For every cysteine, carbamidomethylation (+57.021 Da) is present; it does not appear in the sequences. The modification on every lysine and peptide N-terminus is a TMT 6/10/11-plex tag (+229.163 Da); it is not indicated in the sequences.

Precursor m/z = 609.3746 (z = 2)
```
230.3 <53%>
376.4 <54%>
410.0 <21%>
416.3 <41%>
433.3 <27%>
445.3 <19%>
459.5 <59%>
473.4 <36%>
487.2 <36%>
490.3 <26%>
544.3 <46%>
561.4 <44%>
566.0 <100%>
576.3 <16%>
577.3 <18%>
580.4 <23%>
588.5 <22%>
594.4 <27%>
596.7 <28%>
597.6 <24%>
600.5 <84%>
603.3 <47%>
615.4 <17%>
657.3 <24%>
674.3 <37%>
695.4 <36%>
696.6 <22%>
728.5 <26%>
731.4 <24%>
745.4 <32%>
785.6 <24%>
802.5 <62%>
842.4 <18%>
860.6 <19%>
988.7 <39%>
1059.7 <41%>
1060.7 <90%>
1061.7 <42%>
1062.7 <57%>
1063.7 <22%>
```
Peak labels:
y1	376.4
y2	433.3
a2	445.3
b2	473.4
b3	544.3
y3	561.4
precursor-H2O 2+	600.5
b4	657.3
y4	674.3
y5-NH3	728.5
y5	745.4
b5	785.6
b6	842.4
Leading candidate: GWALQGK
P(correct): 98%
Theoretical neutral mass: 1216.7334 Da
Precursor mass error: +1.0 ppm
Backbone bonds with an ion: 5 of 6
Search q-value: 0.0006
From protein: TNF receptor-associated factor 3 (PAPYR_2302, A0ABQ8USE3)
Protein positions: 336-342
Order not fixed by the main ion series: G1-W2

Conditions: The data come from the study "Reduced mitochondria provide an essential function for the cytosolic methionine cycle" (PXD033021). The origin of the sample is Paratrimastix pyriformis. The sample: material: cells; tmt channels: differential centrifugation subcellular fractions (LOPIT). Cleaved with trypsin. These are CID spectra acquired on Orbitrap Fusion. Fragment tolerance: 0.5 m/z.